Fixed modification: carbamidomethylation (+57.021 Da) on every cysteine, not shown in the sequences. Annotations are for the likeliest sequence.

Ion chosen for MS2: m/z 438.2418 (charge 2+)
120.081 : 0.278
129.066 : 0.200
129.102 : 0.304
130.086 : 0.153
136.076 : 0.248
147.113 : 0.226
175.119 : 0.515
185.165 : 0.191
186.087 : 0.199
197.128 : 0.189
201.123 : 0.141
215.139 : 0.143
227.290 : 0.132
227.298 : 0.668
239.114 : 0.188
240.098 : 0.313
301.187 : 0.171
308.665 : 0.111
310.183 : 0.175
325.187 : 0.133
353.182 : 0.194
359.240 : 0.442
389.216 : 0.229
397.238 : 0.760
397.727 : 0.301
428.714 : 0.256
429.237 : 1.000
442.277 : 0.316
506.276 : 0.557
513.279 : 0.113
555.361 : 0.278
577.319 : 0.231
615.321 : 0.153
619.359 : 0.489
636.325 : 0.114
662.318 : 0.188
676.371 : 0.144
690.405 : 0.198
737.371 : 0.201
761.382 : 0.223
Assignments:
- 175.119: y1
- 359.240: y3
- 506.276: y4
- 619.359: y5
- 310.183: y5^2
- 442.277: y4-64
- 555.361: y5-64
- 239.114: b2-18
- 240.098: b2-17
- 353.182: b3-17
- 429.237: prec-18^2
Likeliest peptide: QQIM[Oxidation]ALR - 0.99
Chemical formula: C36H66N12O11S | Calculated mass: 874.4695 Da | Precursor error: -0.5 ppm | Explained intensity: 40% | Cleavages seen: 4 of 6 | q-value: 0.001 | Protein match: Glypican-6 (GPC6, Q9Y625) | Residues: 462-468 | Protein's organism: Homo sapiens | Precursor neutral mass: 874.469 Da | Residues whose order the peaks leave open: A5-L6

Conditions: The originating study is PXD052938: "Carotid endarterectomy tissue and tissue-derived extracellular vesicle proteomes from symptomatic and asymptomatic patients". Species sampled: Homo sapiens. Digestion enzyme: trypsin. The instrument was Orbitrap Exploris 480, and the fragmentation method was HCD.